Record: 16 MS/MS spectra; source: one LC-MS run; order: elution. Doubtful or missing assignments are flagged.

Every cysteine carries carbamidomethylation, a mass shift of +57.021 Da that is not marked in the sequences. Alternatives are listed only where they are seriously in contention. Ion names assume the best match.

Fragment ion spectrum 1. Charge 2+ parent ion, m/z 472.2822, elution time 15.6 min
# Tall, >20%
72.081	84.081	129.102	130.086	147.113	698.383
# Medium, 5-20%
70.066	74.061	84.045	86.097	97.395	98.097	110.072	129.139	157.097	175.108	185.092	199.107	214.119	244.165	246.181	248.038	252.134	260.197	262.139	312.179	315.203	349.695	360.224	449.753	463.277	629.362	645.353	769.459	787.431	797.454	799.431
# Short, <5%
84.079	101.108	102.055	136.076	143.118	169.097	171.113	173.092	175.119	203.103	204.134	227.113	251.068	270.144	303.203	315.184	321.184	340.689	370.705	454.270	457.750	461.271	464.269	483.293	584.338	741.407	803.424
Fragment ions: 147.11 = y1; 246.18 = y2; 303.20 = y3; 360.22 = y4; 645.35 = y7; 584.34 = b6; 321.18 = b7(2+); 698.38 = b8; 349.70 = b8(2+); 797.45 = b9; 129.10 = y1-H2O; 130.09 = y1-NH3; 312.18 = b7-H2O(2+); 340.69 = b8-H2O(2+); 769.46 = a9; 463.28 = precursor-H2O(2+); 143.12 = int VA-CO; 157.10 = int GV; 171.11 = int VA; 214.12 = int GGV; 72.08 = V immonium; 84.08 = K-NH3 immonium; 86.10 = L/I immonium; 101.11 = K immonium
Interpretation: LKGVADGGVK
Estimated probability: 50%
Runners-up: none of these 50%

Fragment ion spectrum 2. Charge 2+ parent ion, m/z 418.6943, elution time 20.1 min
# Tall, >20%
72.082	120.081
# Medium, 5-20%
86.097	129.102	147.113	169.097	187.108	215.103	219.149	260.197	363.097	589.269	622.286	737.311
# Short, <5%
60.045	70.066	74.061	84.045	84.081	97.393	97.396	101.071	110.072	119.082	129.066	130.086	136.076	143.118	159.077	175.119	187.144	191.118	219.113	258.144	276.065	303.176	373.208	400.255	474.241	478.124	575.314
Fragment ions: 147.11 = y1; 260.20 = y2; 622.29 = y5; 737.31 = y6; 215.10 = b2; 129.10 = y1-H2O; 130.09 = y1-NH3; 187.11 = a2; 276.07 = int CD; 363.10 = int DSC; 478.12 = int DSCD; 60.05 = S immonium; 72.08 = V immonium; 84.08 = K-NH3 immonium; 86.10 = L/I immonium
Interpretation: VDSCDLK
Estimated probability: 65%
Runners-up: none of these 35%

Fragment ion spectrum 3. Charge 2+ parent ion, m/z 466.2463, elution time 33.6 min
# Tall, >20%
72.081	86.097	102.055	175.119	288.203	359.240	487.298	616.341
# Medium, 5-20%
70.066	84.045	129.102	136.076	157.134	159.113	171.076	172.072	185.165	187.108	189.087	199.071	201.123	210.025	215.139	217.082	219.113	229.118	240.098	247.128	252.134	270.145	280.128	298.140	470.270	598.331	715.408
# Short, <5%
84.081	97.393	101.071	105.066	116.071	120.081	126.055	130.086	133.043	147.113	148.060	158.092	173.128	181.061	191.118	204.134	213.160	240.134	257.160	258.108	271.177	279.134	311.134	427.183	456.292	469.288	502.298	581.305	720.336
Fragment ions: 175.12 = y1; 288.20 = y2; 359.24 = y3; 487.30 = y4; 616.34 = y5; 715.41 = y6; 217.08 = b2; 158.09 = y1-NH3; 271.18 = y2-NH3; 469.29 = y4-H2O; 470.27 = y4-NH3; 598.33 = y5-H2O; 199.07 = b2-H2O; 298.14 = b3-H2O; 427.18 = b4-H2O; 102.06 = a1; 189.09 = a2; 159.11 = int SV-CO; 187.11 = int SV; 201.12 = int VE-CO; 229.12 = int VE; 240.10 = int EQ-H2O; 258.11 = int EQ; 72.08 = V immonium; 84.05 = E-H2O immonium; 86.10 = L/I immonium; 101.07 = Q immonium
Interpretation: ESVEQAIR
Estimated probability: 98%
Runners-up: none
Modified residues: none | Bonds covered: 6 of 7

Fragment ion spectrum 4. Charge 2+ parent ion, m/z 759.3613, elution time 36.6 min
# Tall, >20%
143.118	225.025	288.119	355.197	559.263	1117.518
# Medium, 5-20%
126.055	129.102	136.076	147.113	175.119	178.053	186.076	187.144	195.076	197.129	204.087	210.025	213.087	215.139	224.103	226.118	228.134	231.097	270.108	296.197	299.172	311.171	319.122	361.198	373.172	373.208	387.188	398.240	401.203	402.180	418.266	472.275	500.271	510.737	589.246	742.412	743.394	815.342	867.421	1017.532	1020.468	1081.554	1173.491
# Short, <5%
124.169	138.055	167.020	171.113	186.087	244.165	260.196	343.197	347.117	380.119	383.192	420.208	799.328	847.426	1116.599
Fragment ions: 147.11 = y1; 1020.47 = y9; 510.74 = y9(2+); 1117.52 = y10; 559.26 = y10(2+); 231.10 = b2; 288.12 = b3; 401.20 = b4; 129.10 = y1-H2O; 213.09 = b2-H2O; 270.11 = b3-H2O; 383.19 = b4-H2O; 373.21 = a4
Interpretation: ETGIPPEQSMETAK
Estimated probability: 85%
Runners-up: none of these 15%
Modified residues: none | Bonds covered: 5 of 13 | Organism: Porites lobata

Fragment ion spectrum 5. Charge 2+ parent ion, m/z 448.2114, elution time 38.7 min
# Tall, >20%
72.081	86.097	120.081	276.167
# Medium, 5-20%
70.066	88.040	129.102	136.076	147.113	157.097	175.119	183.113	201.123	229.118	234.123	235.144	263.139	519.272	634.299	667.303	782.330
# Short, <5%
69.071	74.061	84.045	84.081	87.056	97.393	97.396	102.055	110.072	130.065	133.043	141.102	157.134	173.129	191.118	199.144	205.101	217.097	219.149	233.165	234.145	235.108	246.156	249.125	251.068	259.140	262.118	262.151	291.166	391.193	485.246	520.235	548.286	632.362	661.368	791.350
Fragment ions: 175.12 = y1; 276.17 = y2; 391.19 = y3; 520.24 = y4; 667.30 = y5; 782.33 = y6; 229.12 = b2; 259.14 = y2-NH3; 201.12 = a2; 74.06 = T immonium; 84.05 = E-H2O immonium; 86.10 = L/I immonium; 88.04 = D immonium; 102.06 = E immonium; 120.08 = F immonium
Interpretation: IDFEDTR
Estimated probability: 95%
Runners-up: none
Modified residues: none | Bonds covered: 6 of 6 | Organism: Porites lobata

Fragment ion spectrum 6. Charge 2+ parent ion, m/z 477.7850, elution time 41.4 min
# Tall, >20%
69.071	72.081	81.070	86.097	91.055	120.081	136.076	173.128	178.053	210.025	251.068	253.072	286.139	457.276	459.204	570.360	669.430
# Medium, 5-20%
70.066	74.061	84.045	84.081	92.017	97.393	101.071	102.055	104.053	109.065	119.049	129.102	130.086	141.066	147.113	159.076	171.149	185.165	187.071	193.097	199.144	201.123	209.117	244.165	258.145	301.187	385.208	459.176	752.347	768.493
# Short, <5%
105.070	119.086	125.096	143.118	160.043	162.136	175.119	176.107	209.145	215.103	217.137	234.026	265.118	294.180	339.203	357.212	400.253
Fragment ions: 147.11 = y1; 244.17 = y2; 301.19 = y3; 400.25 = y4; 457.28 = y5; 768.49 = y8; 187.07 = b2; 129.10 = y1-H2O; 130.09 = y1-NH3; 159.08 = a2; 70.07 = P immonium; 72.08 = V immonium; 84.08 = K-NH3 immonium; 86.10 = L/I immonium
Interpretation: ADLVVGVGPK
Estimated probability: 50%
Runners-up: ADVLVGVGPK 35%; none of these 15%

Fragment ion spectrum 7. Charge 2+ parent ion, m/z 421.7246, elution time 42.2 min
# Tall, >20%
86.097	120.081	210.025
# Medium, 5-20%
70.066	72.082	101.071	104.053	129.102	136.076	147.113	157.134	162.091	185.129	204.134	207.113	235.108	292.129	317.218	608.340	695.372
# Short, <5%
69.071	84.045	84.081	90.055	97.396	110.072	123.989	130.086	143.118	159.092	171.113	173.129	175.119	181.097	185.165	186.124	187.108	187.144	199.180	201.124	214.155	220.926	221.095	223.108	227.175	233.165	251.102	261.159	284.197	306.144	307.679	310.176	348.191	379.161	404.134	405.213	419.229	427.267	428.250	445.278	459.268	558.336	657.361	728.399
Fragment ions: 147.11 = y1; 204.13 = y2; 317.22 = y3; 445.28 = y4; 608.34 = y5; 695.37 = y6; 348.19 = y6(2+); 235.11 = b2; 129.10 = y1-H2O; 130.09 = y1-NH3; 186.12 = y2-H2O; 187.11 = y2-NH3; 427.27 = y4-H2O; 428.25 = y4-NH3; 207.11 = a2; 143.12 = int IG-CO; 171.11 = int IG; 223.11 = int SY-CO; 251.10 = int SY; 292.13 = int YQ; 379.16 = int SYQ; 405.21 = int YQI; 84.05 = Q-NH3 immonium; 84.08 = K-NH3 immonium; 86.10 = L/I immonium; 101.07 = Q immonium; 120.08 = F immonium; 136.08 = Y immonium
Interpretation: FSYQIGK
Estimated probability: 95%
Runners-up: none
Modified residues: none | Bonds covered: 6 of 6

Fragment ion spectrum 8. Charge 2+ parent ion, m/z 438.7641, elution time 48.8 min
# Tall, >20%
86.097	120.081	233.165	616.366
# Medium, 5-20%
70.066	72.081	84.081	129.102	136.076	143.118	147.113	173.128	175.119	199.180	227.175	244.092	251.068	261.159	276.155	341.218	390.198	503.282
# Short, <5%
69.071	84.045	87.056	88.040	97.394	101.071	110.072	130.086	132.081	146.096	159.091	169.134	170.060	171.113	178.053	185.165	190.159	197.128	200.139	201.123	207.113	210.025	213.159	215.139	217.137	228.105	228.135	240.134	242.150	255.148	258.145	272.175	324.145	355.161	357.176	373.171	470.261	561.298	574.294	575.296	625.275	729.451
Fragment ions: 147.11 = y1; 276.16 = y2; 503.28 = y4; 616.37 = y5; 729.45 = y6; 261.16 = b2; 129.10 = y1-H2O; 130.09 = y1-NH3; 258.15 = y2-H2O; 233.17 = a2; 199.18 = int IL-CO; 200.14 = int QV-CO; 227.18 = int IL; 228.14 = int QV; 242.15 = int LQ; 341.22 = int LQV; 357.18 = int QVE; 470.26 = int LQVE; 72.08 = V immonium; 84.05 = E-H2O immonium; 84.08 = K-NH3 immonium; 86.10 = L/I immonium; 101.07 = Q immonium; 120.08 = F immonium
Interpretation: FILQVEK
Estimated probability: 75%
Runners-up: FIILEGGK 10%; none of these 15%

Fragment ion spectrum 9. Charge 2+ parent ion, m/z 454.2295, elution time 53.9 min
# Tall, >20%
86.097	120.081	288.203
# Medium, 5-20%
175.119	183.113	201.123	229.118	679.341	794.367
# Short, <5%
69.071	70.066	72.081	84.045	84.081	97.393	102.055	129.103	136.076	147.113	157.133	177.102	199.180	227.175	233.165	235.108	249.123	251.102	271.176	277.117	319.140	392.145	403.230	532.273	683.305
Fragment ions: 175.12 = y1; 288.20 = y2; 403.23 = y3; 532.27 = y4; 679.34 = y5; 794.37 = y6; 229.12 = b2; 271.18 = y2-NH3; 201.12 = a2; 249.12 = int FE-CO; 277.12 = int FE; 392.15 = int DFE; 84.05 = E-H2O immonium; 86.10 = L/I immonium; 102.06 = E immonium; 120.08 = F immonium
Interpretation: IDFEDIR
Estimated probability: 95%
Runners-up: none
Modified residues: none | Bonds covered: 6 of 6

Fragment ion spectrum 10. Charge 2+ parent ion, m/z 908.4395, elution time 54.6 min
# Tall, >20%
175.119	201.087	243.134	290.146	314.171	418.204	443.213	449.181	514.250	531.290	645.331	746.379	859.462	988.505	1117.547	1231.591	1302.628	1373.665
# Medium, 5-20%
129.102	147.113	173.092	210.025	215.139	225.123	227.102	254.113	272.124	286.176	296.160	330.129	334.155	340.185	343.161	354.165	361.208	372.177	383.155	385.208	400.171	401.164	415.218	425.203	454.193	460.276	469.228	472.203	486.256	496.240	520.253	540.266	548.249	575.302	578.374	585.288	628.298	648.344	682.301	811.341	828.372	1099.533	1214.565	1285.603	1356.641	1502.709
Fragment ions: none
Interpretation: no reliable match

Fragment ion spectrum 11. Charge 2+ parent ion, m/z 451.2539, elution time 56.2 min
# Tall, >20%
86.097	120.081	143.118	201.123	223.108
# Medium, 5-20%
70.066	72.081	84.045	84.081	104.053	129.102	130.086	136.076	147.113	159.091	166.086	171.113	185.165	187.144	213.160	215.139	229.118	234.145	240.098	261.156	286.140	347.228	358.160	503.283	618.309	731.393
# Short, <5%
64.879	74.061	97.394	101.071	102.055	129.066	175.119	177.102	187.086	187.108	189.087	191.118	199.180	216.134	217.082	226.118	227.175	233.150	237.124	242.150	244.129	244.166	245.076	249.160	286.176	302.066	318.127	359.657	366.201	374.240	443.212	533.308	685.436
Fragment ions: 147.11 = y1; 261.16 = y2; 374.24 = y3; 503.28 = y4; 618.31 = y5; 731.39 = y6; 366.20 = y6(2+); 171.11 = b2; 129.10 = y1-H2O; 130.09 = y1-NH3; 244.13 = y2-NH3; 143.12 = a2; 199.18 = int LL-CO; 201.12 = int LD-CO; 217.08 = int DE-CO; 227.18 = int LL; 229.12 = int LD; 245.08 = int DE; 358.16 = int LDE; 84.05 = E-H2O immonium; 84.08 = K-NH3 immonium; 86.10 = L/I immonium; 102.06 = E immonium
Interpretation: GLLDELNK
Estimated probability: 95%
Runners-up: none
Modified residues: none | Bonds covered: 6 of 7 | Organism: Porites lobata

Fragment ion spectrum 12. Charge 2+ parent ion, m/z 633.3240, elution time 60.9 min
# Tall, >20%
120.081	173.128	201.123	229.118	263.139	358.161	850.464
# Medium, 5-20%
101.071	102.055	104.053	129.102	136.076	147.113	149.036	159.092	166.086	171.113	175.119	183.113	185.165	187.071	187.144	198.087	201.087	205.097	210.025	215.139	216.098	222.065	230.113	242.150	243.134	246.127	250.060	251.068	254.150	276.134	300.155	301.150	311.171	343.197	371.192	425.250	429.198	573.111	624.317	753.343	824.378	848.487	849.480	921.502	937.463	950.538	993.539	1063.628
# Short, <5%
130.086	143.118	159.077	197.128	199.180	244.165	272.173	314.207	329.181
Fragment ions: 147.11 = y1; 753.34 = y6; 824.38 = y7; 937.46 = y8; 216.10 = b2; 329.18 = b3; 129.10 = y1-H2O; 130.09 = y1-NH3; 198.09 = b2-H2O; 311.17 = b3-H2O; 101.07 = a1; 624.32 = precursor-H2O(2+); 102.06 = E immonium; 120.08 = F immonium
Interpretation: QSILASFENEK
Estimated probability: 85%
Runners-up: none of these 15%
Modified residues: none | Bonds covered: 5 of 10 | Organism: Porites lobata

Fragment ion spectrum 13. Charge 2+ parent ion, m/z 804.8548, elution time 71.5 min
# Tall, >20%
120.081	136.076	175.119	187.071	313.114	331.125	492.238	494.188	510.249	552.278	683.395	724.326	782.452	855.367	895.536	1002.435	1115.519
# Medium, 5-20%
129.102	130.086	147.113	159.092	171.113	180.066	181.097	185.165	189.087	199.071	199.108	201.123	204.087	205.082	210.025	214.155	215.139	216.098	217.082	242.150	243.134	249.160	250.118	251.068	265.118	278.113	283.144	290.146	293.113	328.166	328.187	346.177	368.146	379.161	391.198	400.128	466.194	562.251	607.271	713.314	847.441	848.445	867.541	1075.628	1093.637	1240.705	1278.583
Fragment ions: none
Interpretation: no reliable match

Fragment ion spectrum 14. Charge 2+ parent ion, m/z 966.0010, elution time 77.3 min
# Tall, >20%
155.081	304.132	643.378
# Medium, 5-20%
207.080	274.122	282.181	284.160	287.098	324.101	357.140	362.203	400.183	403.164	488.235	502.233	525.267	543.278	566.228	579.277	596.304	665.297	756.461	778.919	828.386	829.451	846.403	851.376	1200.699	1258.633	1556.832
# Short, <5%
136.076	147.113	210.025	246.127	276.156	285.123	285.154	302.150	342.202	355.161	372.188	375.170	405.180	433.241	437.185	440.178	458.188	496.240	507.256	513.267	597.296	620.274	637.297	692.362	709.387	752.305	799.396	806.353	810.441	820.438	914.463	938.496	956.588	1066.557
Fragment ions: none
Interpretation: not identified

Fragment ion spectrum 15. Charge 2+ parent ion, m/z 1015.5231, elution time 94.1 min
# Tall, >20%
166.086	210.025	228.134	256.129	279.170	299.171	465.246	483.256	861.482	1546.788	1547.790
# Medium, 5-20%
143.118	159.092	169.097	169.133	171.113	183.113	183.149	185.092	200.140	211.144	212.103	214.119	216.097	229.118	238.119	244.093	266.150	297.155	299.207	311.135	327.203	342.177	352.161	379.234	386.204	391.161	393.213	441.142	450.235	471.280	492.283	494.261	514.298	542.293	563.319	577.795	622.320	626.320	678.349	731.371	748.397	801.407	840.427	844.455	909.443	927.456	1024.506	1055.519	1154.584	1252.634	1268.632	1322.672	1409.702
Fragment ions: none
Interpretation: none found

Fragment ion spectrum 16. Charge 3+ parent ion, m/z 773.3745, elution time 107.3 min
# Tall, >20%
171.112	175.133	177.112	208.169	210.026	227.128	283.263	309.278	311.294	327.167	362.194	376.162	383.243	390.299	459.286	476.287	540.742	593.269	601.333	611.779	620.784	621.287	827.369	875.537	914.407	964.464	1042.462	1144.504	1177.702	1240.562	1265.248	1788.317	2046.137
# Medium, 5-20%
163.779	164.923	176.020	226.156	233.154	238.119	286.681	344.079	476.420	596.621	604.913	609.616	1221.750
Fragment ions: none
Interpretation: not identified

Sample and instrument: The sample analysed here came from Porites lobata. Recorded for this sample: material: coral fragment; extract: host S9 post-mitochondrial protein fraction, tryptic digest. The proteins had been digested by trypsin. The instrument in this experiment was Q Exactive; ions were fragmented by HCD.